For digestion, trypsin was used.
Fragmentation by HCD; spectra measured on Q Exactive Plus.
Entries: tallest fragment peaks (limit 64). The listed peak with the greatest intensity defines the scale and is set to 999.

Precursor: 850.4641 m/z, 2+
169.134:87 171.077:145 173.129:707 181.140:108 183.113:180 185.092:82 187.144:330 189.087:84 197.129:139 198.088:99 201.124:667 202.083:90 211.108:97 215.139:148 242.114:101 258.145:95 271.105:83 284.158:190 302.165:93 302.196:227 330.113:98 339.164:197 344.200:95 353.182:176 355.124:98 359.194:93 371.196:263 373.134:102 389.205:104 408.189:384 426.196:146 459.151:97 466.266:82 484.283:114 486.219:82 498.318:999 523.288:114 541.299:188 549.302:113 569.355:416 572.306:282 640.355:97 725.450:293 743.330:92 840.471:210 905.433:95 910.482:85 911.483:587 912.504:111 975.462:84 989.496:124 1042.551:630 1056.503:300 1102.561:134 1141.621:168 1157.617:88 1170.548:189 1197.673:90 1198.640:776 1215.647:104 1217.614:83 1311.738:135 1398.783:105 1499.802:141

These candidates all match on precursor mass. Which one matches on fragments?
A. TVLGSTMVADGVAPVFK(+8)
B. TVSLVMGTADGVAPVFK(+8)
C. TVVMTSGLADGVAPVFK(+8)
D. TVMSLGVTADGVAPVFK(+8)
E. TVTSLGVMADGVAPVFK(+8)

E

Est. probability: 0.99
Assigned peaks:
498.318 y4
1198.640 y12
173.129 a2
201.124 b2
1042.551 y10
569.355 y5
725.450 y7
371.196 b4-18
302.196 y2
840.471 y8
284.158 b3-18
541.299 b6-18
183.113 b2-18
1141.621 y11
171.077 int(TS-18)
1499.802 y15
197.129 int(PV)
1311.738 y13
484.283 b5-18
389.205 b4
344.200 int(PVF)
258.145 int(SLG)
359.194 int(TSLG)
169.134 int(PV-28)
189.087 int(TS)